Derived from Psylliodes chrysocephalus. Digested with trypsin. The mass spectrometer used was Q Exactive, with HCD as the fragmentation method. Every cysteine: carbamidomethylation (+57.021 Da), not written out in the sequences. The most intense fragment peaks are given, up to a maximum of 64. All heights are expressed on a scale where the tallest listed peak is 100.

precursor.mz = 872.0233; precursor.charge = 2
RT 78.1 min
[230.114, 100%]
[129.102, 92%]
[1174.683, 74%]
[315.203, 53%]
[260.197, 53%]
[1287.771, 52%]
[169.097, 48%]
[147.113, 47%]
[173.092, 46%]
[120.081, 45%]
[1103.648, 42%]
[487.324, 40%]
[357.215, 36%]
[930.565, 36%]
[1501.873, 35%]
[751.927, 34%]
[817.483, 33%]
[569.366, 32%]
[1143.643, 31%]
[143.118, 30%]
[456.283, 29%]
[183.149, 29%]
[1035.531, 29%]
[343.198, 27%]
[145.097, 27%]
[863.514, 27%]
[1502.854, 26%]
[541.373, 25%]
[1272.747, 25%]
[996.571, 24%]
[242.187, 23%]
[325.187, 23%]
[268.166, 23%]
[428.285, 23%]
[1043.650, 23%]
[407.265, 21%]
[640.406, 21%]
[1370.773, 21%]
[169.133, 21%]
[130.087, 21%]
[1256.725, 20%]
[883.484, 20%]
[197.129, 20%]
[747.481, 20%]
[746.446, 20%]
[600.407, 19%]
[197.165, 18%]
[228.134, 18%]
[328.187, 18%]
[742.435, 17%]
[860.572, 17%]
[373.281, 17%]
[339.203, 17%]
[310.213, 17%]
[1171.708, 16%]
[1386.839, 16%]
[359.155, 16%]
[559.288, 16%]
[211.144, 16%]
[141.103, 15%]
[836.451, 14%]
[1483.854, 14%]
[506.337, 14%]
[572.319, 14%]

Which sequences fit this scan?
KLDVLANELFINLLK
Reliability: 99%
Other possibilities: none found

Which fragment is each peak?
129.102 y1-H2O
1174.683 y10
260.197 y2
1287.771 y11
147.113 y1
120.081 F immonium
1103.648 y9
487.324 y4
357.215 b3
1501.873 y13
569.366 b5
1143.643 b10
456.283 b4
863.514 precursor-NH3++
541.373 a5
996.571 b9
242.187 b2
428.285 a4
640.406 b6
1370.773 b12
130.087 y1-NH3
1256.725 b11
883.484 b8
747.481 y6
600.407 y5
228.134 int(IN)
328.187 int(LDV)
742.435 b13++
373.281 y3
339.203 b3-H2O
1386.839 y12
1483.854 b13
572.319 b10++

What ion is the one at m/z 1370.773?
mz=1370.773; ion=b12; description=the first 12 residues (KLDVLANELFIN), charge 1+